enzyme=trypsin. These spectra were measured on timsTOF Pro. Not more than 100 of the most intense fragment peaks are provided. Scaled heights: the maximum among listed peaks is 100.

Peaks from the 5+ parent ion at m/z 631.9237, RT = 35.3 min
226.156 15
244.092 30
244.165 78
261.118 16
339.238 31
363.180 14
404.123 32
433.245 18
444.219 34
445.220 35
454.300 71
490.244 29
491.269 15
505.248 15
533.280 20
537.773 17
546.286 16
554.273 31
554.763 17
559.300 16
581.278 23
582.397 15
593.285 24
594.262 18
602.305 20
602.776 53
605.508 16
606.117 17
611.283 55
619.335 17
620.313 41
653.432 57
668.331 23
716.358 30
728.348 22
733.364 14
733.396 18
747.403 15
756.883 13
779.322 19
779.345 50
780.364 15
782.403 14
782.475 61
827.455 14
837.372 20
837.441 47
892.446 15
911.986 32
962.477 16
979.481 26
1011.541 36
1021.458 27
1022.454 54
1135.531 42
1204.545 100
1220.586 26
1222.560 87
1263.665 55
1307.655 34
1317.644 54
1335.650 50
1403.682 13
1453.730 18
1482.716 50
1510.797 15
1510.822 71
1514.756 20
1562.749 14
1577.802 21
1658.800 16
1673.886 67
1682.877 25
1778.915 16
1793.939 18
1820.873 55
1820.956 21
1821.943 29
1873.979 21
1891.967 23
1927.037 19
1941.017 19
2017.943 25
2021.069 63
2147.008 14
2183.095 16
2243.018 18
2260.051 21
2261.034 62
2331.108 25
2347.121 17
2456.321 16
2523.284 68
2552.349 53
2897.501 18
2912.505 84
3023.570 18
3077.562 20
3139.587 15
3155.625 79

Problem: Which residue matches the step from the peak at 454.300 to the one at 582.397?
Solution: For a gap of 128.097, the match is lysine (K), with residue mass 128.095.

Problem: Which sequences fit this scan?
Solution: DQC(cam)AKPHQGLSLFYTDRENIEAKPIPK (prob. 99%)

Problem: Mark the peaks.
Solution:
m/z 244.165: y2
m/z 454.300: y4
m/z 582.397: y5
m/z 653.432: y6
m/z 782.475: y7
m/z 1510.822: y13
m/z 1673.886: y14
m/z 837.441: y14^2
m/z 1820.956: y15
m/z 2021.069: y17
m/z 2456.321: y21
m/z 2912.505: y25
m/z 244.092: b2
m/z 404.123: b3
m/z 837.372: b7
m/z 1022.454: b9
m/z 1135.531: b10
m/z 1222.560: b11
m/z 1335.650: b12
m/z 668.331: b12^2
m/z 1482.716: b13
m/z 2017.943: b17
m/z 2147.008: b18
m/z 2261.034: b19
m/z 226.156: y2-H2O
m/z 339.238: y3-H2O
m/z 747.403: y13-NH3^2
m/z 3023.570: y26-NH3
m/z 1204.545: b11-H2O
m/z 602.776: b11-H2O^2
m/z 1317.644: b12-H2O
m/z 2243.018: b19-H2O
m/z 1307.655: a12
m/z 363.180: internal PHQ
m/z 491.269: internal KPHQ
m/z 533.280: internal PHQGL
m/z 620.313: internal PHQGLS